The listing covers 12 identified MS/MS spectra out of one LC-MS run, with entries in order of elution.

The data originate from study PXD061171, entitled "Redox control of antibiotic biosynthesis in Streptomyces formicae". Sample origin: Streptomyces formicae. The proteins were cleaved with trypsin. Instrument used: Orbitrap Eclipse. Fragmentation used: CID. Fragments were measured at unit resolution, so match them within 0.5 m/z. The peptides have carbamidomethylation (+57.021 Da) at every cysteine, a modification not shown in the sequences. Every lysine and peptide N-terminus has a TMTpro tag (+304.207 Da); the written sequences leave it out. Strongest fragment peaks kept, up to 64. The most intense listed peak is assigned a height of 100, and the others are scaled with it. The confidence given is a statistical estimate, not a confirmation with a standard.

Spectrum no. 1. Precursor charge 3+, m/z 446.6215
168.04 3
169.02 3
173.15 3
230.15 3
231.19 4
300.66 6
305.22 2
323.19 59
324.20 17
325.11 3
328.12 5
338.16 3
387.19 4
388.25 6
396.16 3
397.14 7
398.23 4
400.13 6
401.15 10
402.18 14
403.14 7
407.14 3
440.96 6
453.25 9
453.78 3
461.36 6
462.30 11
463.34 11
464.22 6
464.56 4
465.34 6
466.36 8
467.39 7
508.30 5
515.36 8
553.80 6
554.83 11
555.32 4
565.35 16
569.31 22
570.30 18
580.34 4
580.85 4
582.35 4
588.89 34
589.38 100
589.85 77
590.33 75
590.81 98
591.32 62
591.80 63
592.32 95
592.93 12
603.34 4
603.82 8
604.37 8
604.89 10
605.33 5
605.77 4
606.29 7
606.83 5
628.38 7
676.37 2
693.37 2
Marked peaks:
b3++ 323.19
b1 461.36
y2 508.30
y3 565.35
y4 693.37
Proposed peptides: {"RAIQGGK": "90%"}
Modified residues: only the fixed ones; Elemental formula: C46[13C]14H106N14[15N]4O15; Theoretical neutral mass: 1336.8436 Da; Bonds covered: 4 of 6; Organism: Streptomyces formicae; Stretches of unproven order: A2-I3, G6-K7

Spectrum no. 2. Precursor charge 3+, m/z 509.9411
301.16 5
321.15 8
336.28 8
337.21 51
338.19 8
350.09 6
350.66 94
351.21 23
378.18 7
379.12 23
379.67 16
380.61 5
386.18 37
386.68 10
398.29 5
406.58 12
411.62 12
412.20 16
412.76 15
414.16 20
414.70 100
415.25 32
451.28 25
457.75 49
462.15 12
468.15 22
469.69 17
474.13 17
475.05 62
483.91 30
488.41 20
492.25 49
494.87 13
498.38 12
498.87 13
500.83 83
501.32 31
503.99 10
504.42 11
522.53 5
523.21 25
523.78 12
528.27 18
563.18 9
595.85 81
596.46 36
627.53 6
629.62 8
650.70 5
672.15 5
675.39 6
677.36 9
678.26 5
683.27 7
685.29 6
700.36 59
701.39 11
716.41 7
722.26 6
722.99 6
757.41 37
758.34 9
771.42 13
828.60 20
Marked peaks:
y6++ 350.66
y7++ 379.12
b6++ 386.18
y8++ or b7++ 414.70
y4 474.13
a3 488.41
precursor-H2O+++ 503.99
b4 629.62
b12++ 677.36
y6 or b5 700.36
y7 757.41
y7 iso1 758.34
b6 771.42
b7 or y8 828.60
Proposed peptides: {"GGPIAAGPEPSDR": "90%"}
Modified residues: only the fixed ones; Elemental formula: C59[13C]7H107N17[15N]2O22; Theoretical neutral mass: 1526.8014 Da; Bonds covered: 5 of 12; Organism: Streptomyces formicae; Stretches of unproven order: G1-I4, P8-E9, P10-D12

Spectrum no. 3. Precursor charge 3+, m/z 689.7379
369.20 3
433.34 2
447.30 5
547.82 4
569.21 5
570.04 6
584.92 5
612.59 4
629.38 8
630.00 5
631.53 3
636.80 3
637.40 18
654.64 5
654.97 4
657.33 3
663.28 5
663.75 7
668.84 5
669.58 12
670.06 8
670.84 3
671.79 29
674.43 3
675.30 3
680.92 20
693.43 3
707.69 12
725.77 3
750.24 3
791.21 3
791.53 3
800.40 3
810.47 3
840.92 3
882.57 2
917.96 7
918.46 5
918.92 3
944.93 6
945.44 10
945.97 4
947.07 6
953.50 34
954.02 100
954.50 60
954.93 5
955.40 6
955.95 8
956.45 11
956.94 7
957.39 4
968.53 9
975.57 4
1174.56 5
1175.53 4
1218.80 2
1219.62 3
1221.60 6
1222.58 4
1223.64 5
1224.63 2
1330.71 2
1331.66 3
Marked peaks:
y3 369.20
y5 569.21
b6++ 629.38
y11++ 637.40
b7++ 693.43
y7 810.47
b12++ 947.07
y8-NH3 956.45
y10 1174.56
y10 iso1 1175.53
y12 1330.71
Proposed peptides: {"KGVSNYQLTVHGR": "90%"}
Modified residues: only the fixed ones; Elemental formula: C79[13C]14H153N23[15N]4O25; Theoretical neutral mass: 2066.1882 Da; Bonds covered: 8 of 12; Organism: Streptomyces formicae; Stretches of unproven order: S4-Y6, T9-V10, H11-G12

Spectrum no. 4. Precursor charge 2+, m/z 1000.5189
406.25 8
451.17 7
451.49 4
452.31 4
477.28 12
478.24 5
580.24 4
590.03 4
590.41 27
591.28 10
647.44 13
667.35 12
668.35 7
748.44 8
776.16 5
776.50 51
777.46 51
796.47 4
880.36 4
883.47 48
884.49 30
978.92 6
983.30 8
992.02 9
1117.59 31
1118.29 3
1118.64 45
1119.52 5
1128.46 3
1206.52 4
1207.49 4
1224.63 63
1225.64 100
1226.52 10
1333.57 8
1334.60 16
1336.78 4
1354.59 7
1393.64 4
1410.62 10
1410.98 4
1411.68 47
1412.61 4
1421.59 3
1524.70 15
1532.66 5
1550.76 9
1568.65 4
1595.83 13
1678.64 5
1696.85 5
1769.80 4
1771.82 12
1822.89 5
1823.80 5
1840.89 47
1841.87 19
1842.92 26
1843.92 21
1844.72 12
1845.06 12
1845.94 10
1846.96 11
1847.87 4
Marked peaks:
b1 406.25
y1 451.49
b2 477.28
b2 iso1 478.24
y2 580.24
b3 590.41
b3 iso1 591.28
b4 647.44
y3 667.35
y3 iso1 668.35
a5 748.44
b5 776.50
y4 796.47
y5 883.47
y5 iso1 884.49
b8 1117.59
y8-H2O 1206.52
y8 1224.63
b10 1333.57
y10-NH3 1393.64
y10 1410.62
Proposed peptides: {"TALGEPEDSESEK": "99%"}
Modified residues: only the fixed ones; Elemental formula: C72[13C]14H140N16[15N]4O33; Theoretical neutral mass: 1999.0243 Da; Bonds covered: 10 of 12; Organism: Streptomyces formicae; Stretches of unproven order: P6-D8

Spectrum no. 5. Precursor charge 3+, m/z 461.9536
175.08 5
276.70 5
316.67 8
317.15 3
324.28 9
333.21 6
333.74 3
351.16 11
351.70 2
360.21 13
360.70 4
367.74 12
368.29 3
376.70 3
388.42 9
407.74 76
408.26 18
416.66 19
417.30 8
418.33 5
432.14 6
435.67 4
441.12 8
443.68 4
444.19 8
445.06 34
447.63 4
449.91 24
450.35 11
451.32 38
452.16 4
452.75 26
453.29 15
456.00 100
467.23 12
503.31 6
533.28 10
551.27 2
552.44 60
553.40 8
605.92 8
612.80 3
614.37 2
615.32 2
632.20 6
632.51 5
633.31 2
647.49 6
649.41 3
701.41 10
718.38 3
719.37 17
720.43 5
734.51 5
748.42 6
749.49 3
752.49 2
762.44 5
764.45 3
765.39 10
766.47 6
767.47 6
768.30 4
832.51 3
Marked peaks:
b4++ 316.67
b5-H2O++ 351.16
b5++ 360.21
y4-H2O++ 367.74
y4++ 376.70
b6-H2O++ 407.74
b6++ 416.66
y1 451.32
y1 iso1 452.16
precursor-H2O+++ 456.00
b7++ 467.23
b3 533.28
y2 552.44
y2 iso1 553.40
b4 632.51
b4 iso1 633.31
b5-H2O 701.41
b5 719.37
b5 iso1 720.43
y4 752.49
b6 832.51
Proposed peptides: {"GGNVSLTK": "99%"}
Modified residues: only the fixed ones; Elemental formula: C48[13C]14H108N12[15N]4O18; Theoretical neutral mass: 1382.8379 Da; Bonds covered: 5 of 7; Stretches of unproven order: G1-N3

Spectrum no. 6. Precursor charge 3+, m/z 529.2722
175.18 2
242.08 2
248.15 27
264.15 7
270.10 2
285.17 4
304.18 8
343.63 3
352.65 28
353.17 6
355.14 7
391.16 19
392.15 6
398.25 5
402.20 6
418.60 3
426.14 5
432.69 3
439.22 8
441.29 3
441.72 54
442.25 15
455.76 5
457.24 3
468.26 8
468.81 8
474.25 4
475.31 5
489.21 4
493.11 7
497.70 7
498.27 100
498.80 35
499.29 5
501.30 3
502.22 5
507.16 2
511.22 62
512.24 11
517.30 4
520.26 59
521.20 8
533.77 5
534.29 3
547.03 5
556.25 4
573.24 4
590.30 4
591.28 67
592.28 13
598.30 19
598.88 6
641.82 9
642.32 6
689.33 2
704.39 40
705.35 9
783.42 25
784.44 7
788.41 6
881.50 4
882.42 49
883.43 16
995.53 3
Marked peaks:
y1 175.18
y2 304.18
y6++ 352.65
y3 391.16
y3 iso1 392.15
y7++ 402.20
b5++ 441.72
b1 468.26
b6++ 498.27
y4-H2O 502.22
a2 511.22
y4 520.26
y4 iso1 521.20
b7++ 533.77
y5-H2O 573.24
y5 591.28
y5 iso1 592.28
b8++ 598.30
b9++ 641.82
y6 704.39
y6 iso1 705.35
b4 783.42
b4 iso1 784.44
b5 882.42
b5 iso1 883.43
b6 995.53
Proposed peptides: {"YADEVIAESER": "99%"}
Modified residues: only the fixed ones; Elemental formula: C62[13C]7H109N15[15N]2O25; Theoretical neutral mass: 1584.7956 Da; Bonds covered: 8 of 10; Organism: Streptomyces formicae; Stretches of unproven order: A2-E4

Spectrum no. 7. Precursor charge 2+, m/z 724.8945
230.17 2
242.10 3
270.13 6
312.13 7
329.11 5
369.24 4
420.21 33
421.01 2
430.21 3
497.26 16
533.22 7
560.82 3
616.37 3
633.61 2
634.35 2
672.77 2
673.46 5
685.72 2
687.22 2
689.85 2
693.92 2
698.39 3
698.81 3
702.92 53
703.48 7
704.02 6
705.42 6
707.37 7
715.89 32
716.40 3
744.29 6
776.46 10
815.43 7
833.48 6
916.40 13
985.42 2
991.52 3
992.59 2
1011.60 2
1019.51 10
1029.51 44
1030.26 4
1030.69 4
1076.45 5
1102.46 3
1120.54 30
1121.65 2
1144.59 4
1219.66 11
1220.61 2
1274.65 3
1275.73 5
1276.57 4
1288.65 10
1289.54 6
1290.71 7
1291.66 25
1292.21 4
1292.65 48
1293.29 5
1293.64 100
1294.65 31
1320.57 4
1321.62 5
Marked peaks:
y3-NH3 312.13
y3 329.11
b1 420.21
b1 iso1 421.01
y4 430.21
b2 533.22
b3 634.35
y6 673.46
b4 705.42
precursor-H2O++ 715.89
y7 744.29
b5 776.46
b6 833.48
y9 916.40
a7 991.52
y10-H2O 1011.60
b7 1019.51
y10 1029.51
b8-H2O 1102.46
b8 1120.54
b8 iso1 1121.65
b10 1274.65
Proposed peptides: {"DLTAAGWTPGR": "99%"}
Modified residues: only the fixed ones; Elemental formula: C58[13C]7H102N16[15N]2O19; Theoretical neutral mass: 1447.7744 Da; Bonds covered: 9 of 10; Organism: Streptomyces formicae; Stretches of unproven order: P9-G10

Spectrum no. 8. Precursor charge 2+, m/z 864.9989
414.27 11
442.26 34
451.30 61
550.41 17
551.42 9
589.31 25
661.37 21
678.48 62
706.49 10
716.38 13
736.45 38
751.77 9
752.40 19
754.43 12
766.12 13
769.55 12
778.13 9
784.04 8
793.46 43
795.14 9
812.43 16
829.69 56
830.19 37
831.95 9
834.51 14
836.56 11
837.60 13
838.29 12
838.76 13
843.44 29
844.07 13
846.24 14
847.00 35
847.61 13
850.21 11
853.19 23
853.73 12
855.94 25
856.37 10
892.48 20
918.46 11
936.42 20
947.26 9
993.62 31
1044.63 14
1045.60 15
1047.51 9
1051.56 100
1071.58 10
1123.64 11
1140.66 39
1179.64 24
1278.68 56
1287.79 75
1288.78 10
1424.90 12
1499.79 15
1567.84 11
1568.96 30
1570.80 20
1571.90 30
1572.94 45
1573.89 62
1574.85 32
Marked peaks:
a1 414.27
b1 442.26
y1 451.30
y2 550.41
b2 589.31
y3-NH3 661.37
y3 678.48
b3 736.45
y4 793.46
b4 837.60
precursor-H2O++ 855.94
y5 892.48
b5-H2O 918.46
b5 936.42
y6 993.62
b6 1051.56
y7-NH3 1123.64
y7 1140.66
b7 1179.64
b8 1278.68
y8 1287.79
y8 iso1 1288.78
Proposed peptides: {"HFFTVDQVK": "99%"}
Modified residues: only the fixed ones; Elemental formula: C69[13C]14H127N15[15N]4O20; Theoretical neutral mass: 1727.9856 Da; Bonds covered: 8 of 8; Stretches of unproven order: none

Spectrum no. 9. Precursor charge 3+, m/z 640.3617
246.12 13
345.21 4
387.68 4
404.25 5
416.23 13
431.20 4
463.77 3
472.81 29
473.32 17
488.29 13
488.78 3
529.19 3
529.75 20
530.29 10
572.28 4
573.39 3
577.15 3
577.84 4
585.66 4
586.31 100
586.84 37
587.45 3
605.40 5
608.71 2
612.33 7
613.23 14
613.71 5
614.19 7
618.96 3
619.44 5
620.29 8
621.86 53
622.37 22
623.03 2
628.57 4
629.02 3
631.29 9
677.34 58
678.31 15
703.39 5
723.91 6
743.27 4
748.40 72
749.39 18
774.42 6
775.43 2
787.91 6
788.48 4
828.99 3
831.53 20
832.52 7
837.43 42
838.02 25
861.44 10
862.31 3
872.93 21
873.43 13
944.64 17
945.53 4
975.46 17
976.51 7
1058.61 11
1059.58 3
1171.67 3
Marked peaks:
y2 246.12
y3 345.21
b1 404.25
b6++ 416.23
y8++ 431.20
b7++ 472.81
y4 473.32
y9++ 488.29
b8++ 529.75
b9++ 586.31
y5 620.29
b10++ 621.86
y6 677.34
y6 iso1 678.31
b4 703.39
b12++ 723.91
y7 748.40
y7 iso1 749.39
b5 774.42
b5 iso1 775.43
b13++ 787.91
b6 831.53
b6 iso1 832.52
b14++ 837.43
y8 861.44
y8 iso1 862.31
b15++ 872.93
b7 944.64
b7 iso1 945.53
y9 975.46
y9 iso1 976.51
b8 1058.61
b8 iso1 1059.58
b9 1171.67
Proposed peptides: {"VLGEAGINIAGM[+15.9949]QVAR": "99%"}
Modified residues: oxidation on M12; Elemental formula: C76[13C]7H144N22[15N]2O25S; Theoretical neutral mass: 1918.0631 Da; Bonds covered: 13 of 15; Organism: Streptomyces formicae; Stretches of unproven order: L2-E4

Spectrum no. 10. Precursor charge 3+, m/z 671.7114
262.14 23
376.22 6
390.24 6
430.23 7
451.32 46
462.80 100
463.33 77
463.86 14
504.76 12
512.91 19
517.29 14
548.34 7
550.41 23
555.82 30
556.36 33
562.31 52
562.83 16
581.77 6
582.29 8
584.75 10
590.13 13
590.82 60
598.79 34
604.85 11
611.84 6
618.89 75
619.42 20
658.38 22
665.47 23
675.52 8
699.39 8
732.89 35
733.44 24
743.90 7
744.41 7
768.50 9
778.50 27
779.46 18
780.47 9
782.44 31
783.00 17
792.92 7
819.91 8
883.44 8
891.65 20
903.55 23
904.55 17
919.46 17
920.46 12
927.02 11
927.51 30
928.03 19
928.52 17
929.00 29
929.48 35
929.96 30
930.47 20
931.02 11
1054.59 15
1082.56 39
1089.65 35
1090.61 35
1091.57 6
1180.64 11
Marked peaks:
b1 376.22
y4 430.23
y9++ 462.80
y11++ 555.82
b2 562.31
b3 675.52
y6 699.39
y7-H2O 778.50
b12++ 792.92
y15++ 819.91
b5 903.55
b5 iso1 904.55
b7 1089.65
Proposed peptides: {"AWLLDADGAPLRPSAR": "99%"}
Modified residues: only the fixed ones; Elemental formula: C84[13C]7H146N24[15N]2O25; Theoretical neutral mass: 2012.1128 Da; Bonds covered: 7 of 15; Organism: Streptomyces formicae; Stretches of unproven order: L4-D5, A6-D7, G8-P10, L11-R12, P13-R16

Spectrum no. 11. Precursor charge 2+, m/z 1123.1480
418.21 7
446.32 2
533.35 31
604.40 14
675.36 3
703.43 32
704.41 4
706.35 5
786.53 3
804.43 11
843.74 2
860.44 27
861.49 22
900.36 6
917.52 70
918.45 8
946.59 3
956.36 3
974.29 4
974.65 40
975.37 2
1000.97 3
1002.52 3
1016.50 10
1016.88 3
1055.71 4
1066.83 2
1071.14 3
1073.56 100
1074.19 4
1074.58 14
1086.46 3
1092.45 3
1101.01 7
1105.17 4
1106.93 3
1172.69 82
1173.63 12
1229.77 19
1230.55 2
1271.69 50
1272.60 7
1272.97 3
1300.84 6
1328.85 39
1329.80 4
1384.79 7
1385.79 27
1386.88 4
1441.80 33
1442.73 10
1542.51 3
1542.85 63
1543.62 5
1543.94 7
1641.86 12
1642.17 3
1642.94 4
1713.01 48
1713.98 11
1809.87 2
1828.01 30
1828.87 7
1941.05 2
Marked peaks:
b1 418.21
y4 446.32
b2 533.35
b3 604.40
a4 675.36
b4 703.43
b4 iso1 704.41
y6 706.35
b5-H2O 786.53
b5 804.43
y8 860.44
b6 861.49
y9-NH3 900.36
y9 917.52
y9 iso1 918.45
a7 946.59
b7 974.65
y10 1016.50
b8-H2O 1055.71
y11 1073.56
b9 or y12 1172.69
b10 1229.77
y13 1271.69
y13 iso1 1272.60
a11 1300.84
b11 1328.85
b11 iso1 1329.80
y14 1384.79
b12 1385.79
b12 iso1 1386.88
y15 1441.80
y15 iso1 1442.73
y16 1542.85
y17 1641.86
y18 1713.01
y18 iso1 1713.98
y19 1828.01
y19 iso1 1828.87
b18-NH3 1941.05
Proposed peptides: {"LDAVTGIVVGVGPGPYTGLR": "99%"}
Modified residues: only the fixed ones; Elemental formula: C96[13C]7H170N24[15N]2O29; Theoretical neutral mass: 2244.2803 Da; Bonds covered: 13 of 19; Organism: Streptomyces formicae; Stretches of unproven order: P13-G14, P15-Y16, T17-R20

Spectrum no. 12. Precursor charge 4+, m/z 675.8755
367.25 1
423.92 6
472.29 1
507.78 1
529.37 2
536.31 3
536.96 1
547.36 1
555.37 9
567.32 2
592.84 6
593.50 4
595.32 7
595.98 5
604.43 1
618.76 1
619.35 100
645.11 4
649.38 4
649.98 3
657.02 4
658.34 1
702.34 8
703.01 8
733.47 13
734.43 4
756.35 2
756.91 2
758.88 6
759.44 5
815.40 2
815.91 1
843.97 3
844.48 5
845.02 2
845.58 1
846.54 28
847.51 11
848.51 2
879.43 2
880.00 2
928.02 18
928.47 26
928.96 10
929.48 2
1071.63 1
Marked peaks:
y11++ 595.32
y18+++ 619.35
y12++ 645.11
y19+++ 657.02
y13++ 702.34
b3 733.47
b3 iso1 734.43
y14++ 758.88
y16++ 843.97
b4 846.54
b4 iso1 847.51
y18++ 928.47
Proposed peptides: {"LWEIPAGLLDVPGENPLHAAQR": "90%"}
Modified residues: only the fixed ones; Elemental formula: C117[13C]7H195N31[15N]2O34; Theoretical neutral mass: 2699.4720 Da; Bonds covered: 7 of 21; Organism: Streptomyces formicae; Stretches of unproven order: L1-E3, P5-A6, G7-L8, P12-R22